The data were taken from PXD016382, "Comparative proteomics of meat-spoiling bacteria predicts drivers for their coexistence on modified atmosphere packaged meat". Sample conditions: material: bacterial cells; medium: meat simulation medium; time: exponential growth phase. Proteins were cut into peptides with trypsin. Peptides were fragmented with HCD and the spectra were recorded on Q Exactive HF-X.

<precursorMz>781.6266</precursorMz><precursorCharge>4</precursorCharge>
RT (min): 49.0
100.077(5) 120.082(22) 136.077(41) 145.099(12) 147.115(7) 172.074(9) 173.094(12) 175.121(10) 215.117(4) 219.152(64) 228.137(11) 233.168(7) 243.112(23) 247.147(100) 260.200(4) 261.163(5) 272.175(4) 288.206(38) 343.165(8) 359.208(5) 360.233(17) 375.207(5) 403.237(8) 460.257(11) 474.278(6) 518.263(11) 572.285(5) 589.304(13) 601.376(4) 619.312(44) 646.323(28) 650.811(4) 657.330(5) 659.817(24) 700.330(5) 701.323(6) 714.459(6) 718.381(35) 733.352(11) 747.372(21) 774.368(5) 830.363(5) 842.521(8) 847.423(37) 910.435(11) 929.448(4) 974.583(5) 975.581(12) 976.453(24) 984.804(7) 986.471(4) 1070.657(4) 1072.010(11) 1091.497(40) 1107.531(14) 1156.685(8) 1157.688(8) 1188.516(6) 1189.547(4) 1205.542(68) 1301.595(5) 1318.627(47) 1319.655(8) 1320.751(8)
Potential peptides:
  ATADSPIHVVAENVHWEDNGAYTGETSPR - 0.90
Formula: C134H199N39O48
Theoretical neutral mass: 3122.4330 Da
Precursor mass error: +14.2 ppm
Backbone bonds with an ion: 11 of 28
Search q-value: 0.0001
Source protein: Triosephosphate isomerase (tpiA, A0AB35G0L4)
Protein's organism: Leuconostoc gelidum
Stretches of unproven order: A1-T2, A3-D18, N19-G20
Ions assigned:
ion	m/z
Y immonium	136.077
a(2)	145.099
b(2)	173.094
y(1)	175.121
y(2)	272.175
y(3)	359.208
y(4)	460.257
y(5)	589.304
y(6)	646.323
y(7)	747.372
y(8)	910.435
b(18)²⁺	986.471
b(20)²⁺	1072.010
b(21)²⁺	1107.531